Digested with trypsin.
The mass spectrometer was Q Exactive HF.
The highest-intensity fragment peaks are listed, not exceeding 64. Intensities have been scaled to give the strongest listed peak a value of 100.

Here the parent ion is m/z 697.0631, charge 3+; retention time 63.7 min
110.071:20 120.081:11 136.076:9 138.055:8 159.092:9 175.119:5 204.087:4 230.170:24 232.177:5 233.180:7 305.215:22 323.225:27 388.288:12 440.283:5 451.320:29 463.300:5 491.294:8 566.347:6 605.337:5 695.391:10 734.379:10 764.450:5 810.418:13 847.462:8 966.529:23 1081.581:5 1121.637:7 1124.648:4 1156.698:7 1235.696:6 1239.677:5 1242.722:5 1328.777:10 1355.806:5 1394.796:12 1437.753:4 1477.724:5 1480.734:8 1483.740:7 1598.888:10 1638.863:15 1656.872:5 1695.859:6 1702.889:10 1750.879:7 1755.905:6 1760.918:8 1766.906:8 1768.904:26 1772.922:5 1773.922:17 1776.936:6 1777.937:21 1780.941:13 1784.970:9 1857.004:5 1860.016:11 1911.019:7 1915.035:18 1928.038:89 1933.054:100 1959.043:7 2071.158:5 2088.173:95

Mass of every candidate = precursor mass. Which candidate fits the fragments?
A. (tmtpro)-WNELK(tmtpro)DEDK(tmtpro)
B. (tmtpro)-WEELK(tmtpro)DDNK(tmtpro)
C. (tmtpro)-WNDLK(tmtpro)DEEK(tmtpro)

Candidate A, (tmtpro)-WNELK(tmtpro)DEDK(tmtpro). Totals of matched b and y ions: 13 for A, 4 for B and 5 for C.

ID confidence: 99%
Labelled peaks: 159.092 -> Imm-W | 305.215 -> cleaved tag | 451.320 -> y1 | 463.300 -> a1 | 491.294 -> b1 | 566.347 -> y2 | 605.337 -> b2 | 695.391 -> y3 | 734.379 -> b3 | 810.418 -> y4 | 847.462 -> b4 | 1242.722 -> y5 | 1355.806 -> y6 | 1394.796 -> b6 | 1598.888 -> y8 | 1638.863 -> b8